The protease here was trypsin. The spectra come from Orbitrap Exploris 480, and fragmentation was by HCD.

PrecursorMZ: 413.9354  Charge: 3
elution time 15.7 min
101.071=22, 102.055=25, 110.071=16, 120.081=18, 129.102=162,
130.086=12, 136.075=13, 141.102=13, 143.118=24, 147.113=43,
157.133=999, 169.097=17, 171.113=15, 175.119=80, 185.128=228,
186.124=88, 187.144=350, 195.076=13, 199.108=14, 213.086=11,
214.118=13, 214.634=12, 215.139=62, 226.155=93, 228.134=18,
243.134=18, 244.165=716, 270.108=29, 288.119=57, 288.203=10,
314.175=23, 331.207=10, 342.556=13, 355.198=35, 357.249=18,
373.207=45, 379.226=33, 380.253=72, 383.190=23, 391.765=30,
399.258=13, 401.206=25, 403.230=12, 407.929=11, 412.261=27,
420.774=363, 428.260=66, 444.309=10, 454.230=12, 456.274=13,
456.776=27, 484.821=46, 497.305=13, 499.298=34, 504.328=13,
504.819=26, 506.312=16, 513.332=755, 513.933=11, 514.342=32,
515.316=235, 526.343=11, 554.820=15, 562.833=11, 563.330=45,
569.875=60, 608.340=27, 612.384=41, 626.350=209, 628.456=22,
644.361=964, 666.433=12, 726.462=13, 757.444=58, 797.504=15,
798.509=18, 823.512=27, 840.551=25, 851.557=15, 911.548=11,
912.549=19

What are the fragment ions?
175.119 y1 | 187.144 a2 | 215.139 b2 | 244.165 a3 | 342.556 y9+++ | 380.253 y10+++ | 407.929 precursor-H2O+++ | 412.261 y7-NH3++ | 420.774 y7++ | 444.309 y3 | 484.821 y8++ | 497.305 b5 | 504.328 y9-H2O++ | 504.819 y9-NH3++ | 513.332 y9++ | 526.343 y4-NH3 | 569.875 y10++ | 666.433 PSLVLR internal | 726.462 y6-NH3 | 823.512 y7-NH3

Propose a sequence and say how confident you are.
TLGKPSLVLRR (very high, 99%)
Another precursor seems to contribute: INVNGKLAPGVR [z=3] - 228.134 b2 | 331.207 y3 | 428.260 y4 | 499.298 y5 | 612.384 y6 | 797.504 y8